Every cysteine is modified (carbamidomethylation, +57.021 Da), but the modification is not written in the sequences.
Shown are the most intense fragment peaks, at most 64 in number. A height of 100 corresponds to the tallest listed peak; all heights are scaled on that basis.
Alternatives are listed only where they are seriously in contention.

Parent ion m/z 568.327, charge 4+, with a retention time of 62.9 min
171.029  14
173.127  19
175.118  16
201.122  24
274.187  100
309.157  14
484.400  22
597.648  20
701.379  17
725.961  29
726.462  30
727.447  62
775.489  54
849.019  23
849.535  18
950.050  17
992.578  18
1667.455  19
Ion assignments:
a2	173.127
y1	175.118
b2	201.122
y2	274.187
y12++	725.961
y12++ M+1	726.462
y6	727.447
y13++	775.489
y14++	849.019
Candidate: LSSGNDFVLLRLEVPLKDVR
ID confidence: 90%
Cleavages seen: 7 of 19

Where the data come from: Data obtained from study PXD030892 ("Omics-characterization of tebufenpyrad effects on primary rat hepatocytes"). Organism(s): Rattus norvegicus. Sample conditions: treatment: vehicle (DMSO); dose: 0 µM (1% DMSO); time: 24 h. Digestion enzyme: trypsin. The instrument was Q Exactive.